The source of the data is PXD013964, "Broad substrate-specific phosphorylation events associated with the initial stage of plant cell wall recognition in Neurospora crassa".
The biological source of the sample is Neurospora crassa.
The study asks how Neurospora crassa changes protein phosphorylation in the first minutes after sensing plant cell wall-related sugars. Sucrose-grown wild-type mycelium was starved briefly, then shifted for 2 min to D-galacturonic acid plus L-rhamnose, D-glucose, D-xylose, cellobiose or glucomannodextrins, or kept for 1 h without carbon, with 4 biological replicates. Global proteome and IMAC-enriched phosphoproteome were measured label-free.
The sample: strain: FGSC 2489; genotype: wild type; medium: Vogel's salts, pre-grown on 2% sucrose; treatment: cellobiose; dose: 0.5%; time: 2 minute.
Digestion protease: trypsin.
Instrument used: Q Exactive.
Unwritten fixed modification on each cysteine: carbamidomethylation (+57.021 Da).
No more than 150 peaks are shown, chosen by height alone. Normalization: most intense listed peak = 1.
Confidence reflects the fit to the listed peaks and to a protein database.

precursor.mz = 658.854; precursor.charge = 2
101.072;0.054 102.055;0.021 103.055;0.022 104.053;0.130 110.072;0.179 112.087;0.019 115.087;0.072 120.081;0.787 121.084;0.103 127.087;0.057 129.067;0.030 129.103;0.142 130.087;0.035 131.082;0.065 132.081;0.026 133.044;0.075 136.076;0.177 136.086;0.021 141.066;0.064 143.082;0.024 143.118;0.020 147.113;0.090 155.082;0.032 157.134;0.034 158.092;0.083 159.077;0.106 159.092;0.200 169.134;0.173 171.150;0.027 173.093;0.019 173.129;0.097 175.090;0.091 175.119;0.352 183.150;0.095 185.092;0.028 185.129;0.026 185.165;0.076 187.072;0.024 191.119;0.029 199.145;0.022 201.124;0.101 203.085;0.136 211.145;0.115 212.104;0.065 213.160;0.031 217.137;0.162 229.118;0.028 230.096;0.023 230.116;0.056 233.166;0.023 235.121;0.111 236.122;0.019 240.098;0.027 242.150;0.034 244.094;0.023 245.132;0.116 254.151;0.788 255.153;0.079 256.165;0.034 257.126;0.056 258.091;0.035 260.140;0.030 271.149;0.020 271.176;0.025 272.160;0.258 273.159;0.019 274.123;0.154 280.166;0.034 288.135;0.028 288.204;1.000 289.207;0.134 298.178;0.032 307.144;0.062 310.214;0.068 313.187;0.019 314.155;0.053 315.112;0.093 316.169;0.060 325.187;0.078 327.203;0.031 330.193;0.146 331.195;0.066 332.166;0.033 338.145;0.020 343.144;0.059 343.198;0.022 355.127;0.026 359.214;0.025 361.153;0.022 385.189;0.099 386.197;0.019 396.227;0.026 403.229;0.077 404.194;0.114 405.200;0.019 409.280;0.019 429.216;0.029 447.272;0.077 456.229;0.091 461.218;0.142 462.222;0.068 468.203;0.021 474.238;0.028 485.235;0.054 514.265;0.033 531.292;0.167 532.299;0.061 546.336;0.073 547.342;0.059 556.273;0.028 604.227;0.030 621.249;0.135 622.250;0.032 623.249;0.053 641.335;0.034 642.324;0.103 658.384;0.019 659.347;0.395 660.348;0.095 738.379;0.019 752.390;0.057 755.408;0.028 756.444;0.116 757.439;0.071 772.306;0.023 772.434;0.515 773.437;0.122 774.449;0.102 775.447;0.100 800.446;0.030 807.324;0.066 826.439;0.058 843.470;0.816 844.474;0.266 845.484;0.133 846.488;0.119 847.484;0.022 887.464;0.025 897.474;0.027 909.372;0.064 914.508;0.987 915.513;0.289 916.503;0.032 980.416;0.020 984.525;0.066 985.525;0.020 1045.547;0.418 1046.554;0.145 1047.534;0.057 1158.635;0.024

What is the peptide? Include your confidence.
ASLMAALQQDLR
ID confidence: confident, 99%

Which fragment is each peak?
288.204: y2, 914.508: y8, 843.470: y7, 254.151: b3-H2O, 772.434: y6, 1045.547: y9, 175.119: y1, 915.513: y8 M+1, 844.474: y7 M+1, 272.160: b3, 531.292: y4, 217.137: int. LM-CO, 274.123: int. MAA, 1046.554: y9 M+1, 203.085: int. MA, 289.207: y2 M+1, 845.484: y7 M+2, 104.053: M immonium, 773.437: y6 M+1, 846.488: y7 M+3, 245.132: int. LM, 159.077: b2, 642.324: y5-NH3, 201.124: int. SL, 385.189: b4-H2O, 173.129: int. SL-CO, 175.090: int. MA-CO, 456.229: b5-H2O, 158.092: y1-NH3, 255.153: b3-H2O M+1, 403.229: y3, 115.087: int. AA-CO, 131.082: a2, 141.066: b2-H2O, 532.299: y4 M+1, 316.169: int. LMA, 826.439: y7-NH3, 257.126: int. QQ, 485.235: int. LQQD, 101.072: Q immonium, 314.155: int. SLM-H2O, 641.335: y5-H2O, 242.150: int. LQ, 157.134: int. AL-CO, 256.165: int. AAL, 514.265: y4-NH3, 332.166: int. SLM, 755.408: y6-NH3, 474.238: b5, 229.118: int. DL, 897.474: y8-NH3, 185.129: int. AL, 271.176: y2-NH3, 1158.635: y10, 143.082: int. AA, 244.094: int. QD, 313.187: int. ALQ, 112.087: R-NH3 immonium

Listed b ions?
b2, b3 and b5.

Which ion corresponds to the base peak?
The peak at m/z 288.204 is y2: the last 2 residues (LR), charge 1+.

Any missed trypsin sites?
It has none.

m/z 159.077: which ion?
Peak at m/z 159.077, assigned b2: the first 2 residues (AS), charge 1+.